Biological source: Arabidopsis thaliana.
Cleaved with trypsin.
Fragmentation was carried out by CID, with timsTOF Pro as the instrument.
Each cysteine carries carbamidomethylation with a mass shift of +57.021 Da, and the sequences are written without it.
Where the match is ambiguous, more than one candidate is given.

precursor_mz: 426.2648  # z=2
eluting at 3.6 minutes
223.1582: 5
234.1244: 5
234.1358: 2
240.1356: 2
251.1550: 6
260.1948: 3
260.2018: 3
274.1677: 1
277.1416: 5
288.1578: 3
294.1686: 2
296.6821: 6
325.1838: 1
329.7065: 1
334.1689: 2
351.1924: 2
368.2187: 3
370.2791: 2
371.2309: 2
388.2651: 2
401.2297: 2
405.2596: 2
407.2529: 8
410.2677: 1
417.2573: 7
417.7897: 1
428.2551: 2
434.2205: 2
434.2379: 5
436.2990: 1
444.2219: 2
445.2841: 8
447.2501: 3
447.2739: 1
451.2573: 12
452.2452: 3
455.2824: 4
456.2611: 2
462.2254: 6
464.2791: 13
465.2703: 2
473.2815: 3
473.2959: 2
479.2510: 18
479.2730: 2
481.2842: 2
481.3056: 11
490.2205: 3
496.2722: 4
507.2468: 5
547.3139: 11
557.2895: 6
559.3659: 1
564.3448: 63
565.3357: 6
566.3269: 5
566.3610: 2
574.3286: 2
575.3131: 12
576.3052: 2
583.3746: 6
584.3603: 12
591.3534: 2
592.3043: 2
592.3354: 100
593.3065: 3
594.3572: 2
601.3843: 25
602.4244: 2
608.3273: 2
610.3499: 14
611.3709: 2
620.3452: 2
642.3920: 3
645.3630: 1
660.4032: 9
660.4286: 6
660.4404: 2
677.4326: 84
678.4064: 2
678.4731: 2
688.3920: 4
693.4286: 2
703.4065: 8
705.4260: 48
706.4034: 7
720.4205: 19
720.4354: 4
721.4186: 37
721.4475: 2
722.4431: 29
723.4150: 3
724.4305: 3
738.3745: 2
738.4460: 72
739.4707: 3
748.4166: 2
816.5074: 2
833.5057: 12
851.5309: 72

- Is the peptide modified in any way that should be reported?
  Negative.

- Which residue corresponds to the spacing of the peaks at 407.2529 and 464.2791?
  Measured gap 57.0262 versus residue mass 57.0215: a match to glycine (G).

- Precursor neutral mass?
  850.515 Da; that is (m/z − 1.00728) times 2.

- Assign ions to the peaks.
  a2 (223.1582), b2 (251.1550), y2 (260.1948), b5-NH3^2 (288.1578), int(HR) (294.1686), int(HRG) (351.1924), y3-NH3 (371.2309), y3 (388.2651), b3 (407.2529), prec-H2O^2 (417.2573), y4-NH3 (428.2551), y4 (445.2841), b4-NH3 (447.2501), b4 (464.2791), int(HRGQ) (479.2510), a5 (564.3448), b5-H2O (574.3286), b5-NH3 (575.3131), y5-NH3 (584.3603), b5 (592.3354), y5 (601.3843), a6 (677.4326), b6-NH3 (688.3920), b6 (705.4260), y6-NH3 (721.4186), y6 (738.4460), prec (851.5309)

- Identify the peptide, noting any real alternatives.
  LHRGQLK (prob. 99%)

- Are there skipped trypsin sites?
  1, C-terminal to R3.

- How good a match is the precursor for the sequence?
  Calculated m/z: 426.2641; error: +1.6 ppm.